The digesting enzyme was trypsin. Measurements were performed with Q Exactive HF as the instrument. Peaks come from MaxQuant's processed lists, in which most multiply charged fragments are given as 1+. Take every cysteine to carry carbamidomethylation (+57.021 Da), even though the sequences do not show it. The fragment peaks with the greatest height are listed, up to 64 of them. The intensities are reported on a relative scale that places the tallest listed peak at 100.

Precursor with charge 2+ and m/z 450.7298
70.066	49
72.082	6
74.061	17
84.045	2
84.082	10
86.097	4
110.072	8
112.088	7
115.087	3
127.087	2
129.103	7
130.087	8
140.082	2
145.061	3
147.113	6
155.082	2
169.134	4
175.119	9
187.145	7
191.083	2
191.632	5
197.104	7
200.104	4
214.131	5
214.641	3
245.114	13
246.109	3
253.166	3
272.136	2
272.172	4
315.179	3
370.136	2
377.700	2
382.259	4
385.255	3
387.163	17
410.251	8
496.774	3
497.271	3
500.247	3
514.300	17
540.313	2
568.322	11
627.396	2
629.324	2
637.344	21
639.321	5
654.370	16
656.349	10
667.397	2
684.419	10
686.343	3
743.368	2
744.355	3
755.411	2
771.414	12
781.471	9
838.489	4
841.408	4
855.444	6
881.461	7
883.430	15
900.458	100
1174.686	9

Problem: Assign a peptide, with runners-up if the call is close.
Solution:
1) RDDLRPE: 0.99

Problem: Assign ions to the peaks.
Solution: 245.114 y2+ | 514.300 y4+ | 629.324 y5+ | 744.355 y6+ | 272.136 b2+ | 387.163 b3+ | 500.247 b4+ | 656.349 b5+ | 497.271 y4-NH3+ | 370.136 b3-NH3+ | 639.321 b5-NH3+ | 900.458 precursor+ | 70.066 immonium P | 84.045 immonium E-H2O | 86.097 immonium L/I | 112.088 immonium R-NH3

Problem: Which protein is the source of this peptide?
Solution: SnoaL-like domain-containing protein (SRIMR7_02430, A0ABY3YUI3), residues 144 to 150.

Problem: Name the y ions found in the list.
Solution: y2, y4, y5 and y6.

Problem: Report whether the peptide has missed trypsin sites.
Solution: The number of missed sites is 1: after R1.